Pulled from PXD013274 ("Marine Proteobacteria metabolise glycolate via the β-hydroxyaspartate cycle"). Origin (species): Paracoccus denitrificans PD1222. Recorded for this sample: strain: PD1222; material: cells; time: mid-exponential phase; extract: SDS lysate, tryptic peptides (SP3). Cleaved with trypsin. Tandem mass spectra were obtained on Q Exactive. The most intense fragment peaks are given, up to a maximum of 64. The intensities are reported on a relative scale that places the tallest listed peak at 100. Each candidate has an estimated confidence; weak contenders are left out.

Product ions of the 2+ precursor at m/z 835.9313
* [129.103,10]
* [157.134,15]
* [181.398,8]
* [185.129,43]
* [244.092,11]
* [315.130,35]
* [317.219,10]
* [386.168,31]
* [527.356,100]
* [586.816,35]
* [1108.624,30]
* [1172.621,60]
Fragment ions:
mz,ion
317.219,y3
527.356,y5
1172.621,y11
586.816,y11 2+
185.129,b2
129.103,y1-H2O
1108.624,y11-CH4SO
157.134,a2
244.092,internal AGD
315.130,internal AAGD
Top candidate: IAAGDAPAM[Oxidation]C[Carbamidomethyl]GIPLGIK
Confidence: 90%
Alternatives: none
Mods: oxidation on M9 and carbamidomethylation on C10 | Chemical formula: C72H123N19O22S2 | Theoretical neutral mass: 1669.8531 Da | Error: -3.1 ppm | Bonds covered: 4 of 16 | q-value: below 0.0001 | Protein: Glutamyl-tRNA(Gln) amidotransferase subunit A (gatA, A1AZJ4) | Measured neutral mass: 1669.848 Da | Order not shown by the fragments: I1-A2, A3-A6, P7-I12, P13-L14, G15-K17